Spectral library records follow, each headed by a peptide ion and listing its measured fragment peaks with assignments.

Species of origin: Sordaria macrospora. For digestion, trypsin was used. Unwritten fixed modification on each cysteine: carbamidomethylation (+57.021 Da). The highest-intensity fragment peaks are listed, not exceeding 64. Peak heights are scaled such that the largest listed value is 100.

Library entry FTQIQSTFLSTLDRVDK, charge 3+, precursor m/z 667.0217
147.11 9 y1
159.09 9
176.11 46
186.09 6
193.10 7
196.57 8
197.13 11
214.15 13 int QI-CO
216.10 4 int QS
221.09 5
221.13 42 a2
225.04 7
225.12 6
230.11 16 int TQ
233.16 8 int FL-CO
239.10 10
242.15 13 int QI
249.12 15 b2
261.16 6 int FL
262.14 9 y2
278.15 7
318.14 5
341.02 5
353.18 8
355.07 14
359.03 65
359.17 21 b3-H2O
368.16 5
370.21 4 int QIQ
377.18 14 b3
429.09 17
447.19 6
461.22 23
490.24 6
517.31 17 y4
578.65 8
618.33 5 b5
632.33 13 y5
691.87 8
745.43 11 y6
746.41 13
755.90 17
787.39 10
805.41 5
811.93 8 y14(2+)
812.44 26
846.47 24 y7
867.96 8
876.47 7
915.48 8 y8-H2O
927.00 5
933.50 100 y8
1046.58 32 y9
1193.64 15 y10
1194.67 15
1235.61 7
1294.69 13 y11
1295.70 14
1364.68 6
1381.73 56 y12
1474.77 9
1492.77 51 y13-NH3
1510.78 10
1733.91 34 y15-NH3
Assignment confidence: very strong, 99%